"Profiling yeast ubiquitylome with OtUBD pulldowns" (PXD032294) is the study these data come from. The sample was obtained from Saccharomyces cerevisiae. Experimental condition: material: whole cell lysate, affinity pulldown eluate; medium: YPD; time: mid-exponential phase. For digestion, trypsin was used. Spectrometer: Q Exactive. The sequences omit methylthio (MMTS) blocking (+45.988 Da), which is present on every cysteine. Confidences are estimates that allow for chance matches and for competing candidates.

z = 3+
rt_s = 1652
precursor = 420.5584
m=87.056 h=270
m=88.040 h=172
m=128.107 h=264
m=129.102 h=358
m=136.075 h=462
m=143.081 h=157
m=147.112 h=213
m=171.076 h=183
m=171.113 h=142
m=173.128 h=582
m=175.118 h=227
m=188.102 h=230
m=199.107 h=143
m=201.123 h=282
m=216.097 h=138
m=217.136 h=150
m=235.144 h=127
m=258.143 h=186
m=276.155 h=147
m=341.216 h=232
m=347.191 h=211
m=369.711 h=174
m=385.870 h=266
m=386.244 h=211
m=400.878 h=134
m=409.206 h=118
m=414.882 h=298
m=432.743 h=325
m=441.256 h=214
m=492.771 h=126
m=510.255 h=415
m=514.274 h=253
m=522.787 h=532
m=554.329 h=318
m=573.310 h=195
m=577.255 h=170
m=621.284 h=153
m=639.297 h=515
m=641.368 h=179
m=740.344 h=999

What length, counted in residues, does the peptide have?
10 residues long.

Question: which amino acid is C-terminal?
The residue is arginine (R).

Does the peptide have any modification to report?
No, there is none to report.

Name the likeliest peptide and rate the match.
1) NTYAERPRPR: confident, 99%

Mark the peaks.
87.056: a1; 136.075: Imm-Y; 175.118: y1; 188.102: a2; 216.097: b2; 341.216: y5++; 414.882: p-NH3+++; 432.743: y7-NH3++; 441.256: y7++; 514.274: y8-NH3++; 522.787: y8++; 573.310: y9++

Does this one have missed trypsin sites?
Missed sites: 0.